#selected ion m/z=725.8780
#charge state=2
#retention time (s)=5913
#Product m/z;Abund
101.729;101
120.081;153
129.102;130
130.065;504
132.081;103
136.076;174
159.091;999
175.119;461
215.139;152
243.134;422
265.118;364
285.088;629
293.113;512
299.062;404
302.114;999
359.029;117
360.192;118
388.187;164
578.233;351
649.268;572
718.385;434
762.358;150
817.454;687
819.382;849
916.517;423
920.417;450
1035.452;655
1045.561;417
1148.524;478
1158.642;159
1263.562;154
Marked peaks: immonium Y = 136.08 | y1 = 175.12 | a2 = 265.12 | b2 = 293.11 | b3-H2O = 388.19 | y6 = 718.39 | y7 = 817.45 | y8 = 916.52 | y9 = 1045.56 | y10 = 1158.64
Assignment: EYLEVVQNSITR
Reliability: 99%
Mods: none
Calculated monoisotopic mass: 1449.7464 Da
Intensity explained: 31%
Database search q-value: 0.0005
Species: Caenorhabditis elegans
Order not shown by the fragments: E1-Y2, Q7-T11
Probable co-eluting peptide: WDIDTGLAQC(+57.02)DR, 2+, precursor 725.32. Ions: b2 = 302.11 | y4 = 578.23 | y5 = 649.27 | y6 = 762.36 | y7 = 819.38 | y9 = 1035.45 | y11 = 1263.56

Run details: Sample source (organism): Caenorhabditis elegans. Recorded for this sample: material: whole animals, neuronal proteins labelled by TurboID; genotype: pan-neuronal pkc-1(A160E) gain of function; pan-neuronal TurboID; time: young adult; extract: streptavidin-enriched proteins, total peptides. The protease used was trypsin. For these measurements the instrument was Q Exactive HF and fragmentation was done by HCD.